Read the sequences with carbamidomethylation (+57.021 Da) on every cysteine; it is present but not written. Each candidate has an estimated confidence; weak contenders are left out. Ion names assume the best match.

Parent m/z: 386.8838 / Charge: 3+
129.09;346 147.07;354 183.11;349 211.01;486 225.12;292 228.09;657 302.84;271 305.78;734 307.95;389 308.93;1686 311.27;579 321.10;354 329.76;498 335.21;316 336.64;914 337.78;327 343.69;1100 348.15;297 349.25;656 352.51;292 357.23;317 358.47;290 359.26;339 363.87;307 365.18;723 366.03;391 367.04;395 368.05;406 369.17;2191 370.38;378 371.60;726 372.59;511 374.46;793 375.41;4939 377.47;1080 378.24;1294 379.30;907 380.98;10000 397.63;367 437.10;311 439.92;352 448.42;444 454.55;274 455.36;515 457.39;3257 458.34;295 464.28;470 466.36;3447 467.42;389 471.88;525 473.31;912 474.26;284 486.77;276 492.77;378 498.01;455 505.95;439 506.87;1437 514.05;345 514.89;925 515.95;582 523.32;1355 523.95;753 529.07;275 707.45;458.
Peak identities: 147.07 [y1] | 473.31 [y4] | 707.45 [y6] | 466.36 [y8(2+)] | 523.32 [y9(2+)] | 365.18 [b3] | 343.69 [b6(2+)] | 457.39 [b8(2+)] | 506.87 [b9(2+)] | 380.98 [prec-H2O(3+)] | 474.26 [y4 iso1]
Possible identities:
1. LNHSPHVQVK [99%]
Precursor error: -0.8 ppm
Matched intensity: 41%
Measured neutral mass: 1157.630 Da
Residues whose order the peaks leave open: P5-H6, V7-Q8

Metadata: Recorded for this sample: run type: standard; material: synthetic tryptic peptide pool. Instrument used: Orbitrap Fusion ETD. Fragmentation used: CID. Expect fragment mass errors of up to 0.5 m/z. These are synthetic peptides, not a digest.